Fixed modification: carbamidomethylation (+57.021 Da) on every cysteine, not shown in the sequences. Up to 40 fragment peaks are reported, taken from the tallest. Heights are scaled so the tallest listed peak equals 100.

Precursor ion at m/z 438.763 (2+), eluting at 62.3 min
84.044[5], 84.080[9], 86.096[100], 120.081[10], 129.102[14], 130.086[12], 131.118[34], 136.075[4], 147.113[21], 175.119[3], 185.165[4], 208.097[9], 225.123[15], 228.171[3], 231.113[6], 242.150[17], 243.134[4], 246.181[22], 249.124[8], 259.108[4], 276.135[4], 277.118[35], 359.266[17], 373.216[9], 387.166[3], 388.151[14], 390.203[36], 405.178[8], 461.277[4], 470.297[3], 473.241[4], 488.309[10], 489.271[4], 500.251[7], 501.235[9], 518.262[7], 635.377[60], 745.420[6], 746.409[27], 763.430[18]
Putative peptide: LQFELVK 0.99
Formula: C42H69N9O11; Bond coverage: 6 of 6; Order not fixed by the main ion series: none
Marked peaks:
147.113  y1
246.181  y2
359.266  y3
488.309  y4
635.377  y5
763.430  y6
242.150  b2
518.262  b4
129.102  y1-18
130.086  y1-17
228.171  y2-18
470.297  y4-18
745.420  y6-18
746.409  y6-17
373.216  y6-18^2
225.123  b2-17
500.251  b4-18
501.235  b4-17
243.134  internal EL
249.124  internal FE-28
259.108  internal FE-18
276.135  internal QF
277.118  internal FE
387.166  internal QFE-18
390.203  internal FEL
405.178  internal QFE
489.271  internal FELV
84.044  imm. E-18
84.080  imm. K-17
86.096  imm. L/I
120.081  imm. F

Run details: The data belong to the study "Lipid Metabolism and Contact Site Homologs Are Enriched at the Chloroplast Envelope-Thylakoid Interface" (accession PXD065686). The sample was sourced from Lathyrus oleraceus. Proteolysis: trypsin. Note that the instrument was Orbitrap Eclipse.